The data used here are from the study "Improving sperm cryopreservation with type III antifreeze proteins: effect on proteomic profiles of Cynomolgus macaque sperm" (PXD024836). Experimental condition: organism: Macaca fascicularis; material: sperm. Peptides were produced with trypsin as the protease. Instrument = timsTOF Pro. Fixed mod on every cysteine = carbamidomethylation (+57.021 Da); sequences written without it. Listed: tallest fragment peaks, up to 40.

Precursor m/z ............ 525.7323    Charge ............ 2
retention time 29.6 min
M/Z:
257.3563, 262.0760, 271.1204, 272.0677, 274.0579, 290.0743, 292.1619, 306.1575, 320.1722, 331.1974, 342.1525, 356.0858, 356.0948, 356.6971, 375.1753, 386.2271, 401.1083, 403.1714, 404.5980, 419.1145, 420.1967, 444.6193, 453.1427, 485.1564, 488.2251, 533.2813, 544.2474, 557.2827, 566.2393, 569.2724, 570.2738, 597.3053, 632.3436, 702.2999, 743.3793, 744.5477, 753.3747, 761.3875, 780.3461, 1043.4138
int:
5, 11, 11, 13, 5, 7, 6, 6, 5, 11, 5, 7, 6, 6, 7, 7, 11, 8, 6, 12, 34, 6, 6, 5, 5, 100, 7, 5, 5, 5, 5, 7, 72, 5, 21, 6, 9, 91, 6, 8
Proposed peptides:
1. ECEVINMR, probability 0.99
Monoisotopic mass: 1049.4634 Da
Mass error: -12.7 ppm
Matched intensity: 66%
Peaks accounted for: 272.0677 = b2-H2O; 290.0743 = b2; 306.1575 = y2; 401.1083 = b3-H2O; 403.1714 = y3-NH3; 419.1145 = b3; 420.1967 = y3; 533.2813 = y4; 632.3436 = y5; 743.3793 = y6-H2O; 761.3875 = y6